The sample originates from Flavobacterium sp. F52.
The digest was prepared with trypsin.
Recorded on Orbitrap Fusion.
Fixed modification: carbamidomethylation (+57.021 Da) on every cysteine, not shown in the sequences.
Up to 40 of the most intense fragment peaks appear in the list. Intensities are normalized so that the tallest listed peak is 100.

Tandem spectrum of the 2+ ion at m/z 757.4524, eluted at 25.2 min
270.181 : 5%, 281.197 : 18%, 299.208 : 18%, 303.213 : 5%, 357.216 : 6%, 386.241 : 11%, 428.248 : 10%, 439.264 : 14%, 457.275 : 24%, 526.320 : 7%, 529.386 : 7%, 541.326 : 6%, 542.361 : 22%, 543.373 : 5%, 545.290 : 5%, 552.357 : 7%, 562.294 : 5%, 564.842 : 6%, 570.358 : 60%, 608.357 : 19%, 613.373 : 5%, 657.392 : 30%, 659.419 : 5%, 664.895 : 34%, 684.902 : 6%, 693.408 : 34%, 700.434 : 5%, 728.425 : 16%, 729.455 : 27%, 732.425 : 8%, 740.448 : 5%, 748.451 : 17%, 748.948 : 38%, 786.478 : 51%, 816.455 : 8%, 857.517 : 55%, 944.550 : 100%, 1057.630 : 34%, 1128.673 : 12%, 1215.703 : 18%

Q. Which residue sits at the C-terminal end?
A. Residue: lysine (K).

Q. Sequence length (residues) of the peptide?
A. It contains 15 residues.

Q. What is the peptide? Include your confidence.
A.
  GKLSALSAGAEIIRK - confident

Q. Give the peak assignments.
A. y2 303.21; y4 529.39; y6 729.46; y7 786.48; y8 857.52; y9 944.55; y10 1057.63; y11 1128.67; y11^2 564.84; y12 1215.70; y12^2 608.36; y13^2 664.90; b3 299.21; b4 386.24; b5 457.28; b6 570.36; b7 657.39; b8 728.43; b3-18 281.20; b5-18 439.26; b6-18 552.36; a6 542.36; a8 700.43; parent-18^2 748.45; parent-17^2 748.95

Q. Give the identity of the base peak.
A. That's y9 at m/z 944.550, in other words the last 9 residues (SAGAEIIRK), charge 1+.

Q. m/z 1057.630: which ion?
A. The ion y10 gives the peak at m/z 1057.630; it corresponds to the last 10 residues (LSAGAEIIRK), charge 1+.